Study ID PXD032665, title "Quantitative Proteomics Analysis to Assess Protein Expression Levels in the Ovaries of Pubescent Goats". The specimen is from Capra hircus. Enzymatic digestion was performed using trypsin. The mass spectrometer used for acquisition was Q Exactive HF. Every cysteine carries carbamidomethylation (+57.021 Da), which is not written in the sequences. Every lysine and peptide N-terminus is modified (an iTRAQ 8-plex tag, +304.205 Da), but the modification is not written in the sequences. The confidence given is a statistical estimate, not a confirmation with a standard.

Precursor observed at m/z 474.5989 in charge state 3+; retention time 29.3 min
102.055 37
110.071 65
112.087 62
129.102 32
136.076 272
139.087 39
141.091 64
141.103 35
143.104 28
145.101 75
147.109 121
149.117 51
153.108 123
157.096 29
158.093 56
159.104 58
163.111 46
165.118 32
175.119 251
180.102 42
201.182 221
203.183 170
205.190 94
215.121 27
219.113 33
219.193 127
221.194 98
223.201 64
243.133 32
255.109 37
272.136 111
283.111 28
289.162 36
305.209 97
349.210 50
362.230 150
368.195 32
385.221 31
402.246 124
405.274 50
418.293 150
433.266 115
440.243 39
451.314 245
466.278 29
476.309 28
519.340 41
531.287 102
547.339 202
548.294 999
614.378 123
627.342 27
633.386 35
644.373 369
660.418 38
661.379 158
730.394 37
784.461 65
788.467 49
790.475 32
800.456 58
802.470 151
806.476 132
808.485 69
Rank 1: GADIM(ox)YK (99%)
Modifications: oxidation on M5
Elemental formula: C49[13C]14H104N14[15N]2O18S
Precursor mass error: -6.8 ppm
Backbone bonds with an ion: 6 of 6
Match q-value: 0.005
Protein: ADP/ATP translocase (SLC25A6, A0A452EB34)
Organism: Capra hircus
Neutral mass: 1420.775 Da
Order not fixed by the main ion series: none
Assignments: 136.08 (Imm-Y), 305.21 (cleaved tag), 362.23 (b1), 405.27 (a2), 433.27 (b2), 451.31 (y1), 548.29 (b3), 614.38 (y2), 633.39 (a4), 661.38 (b4)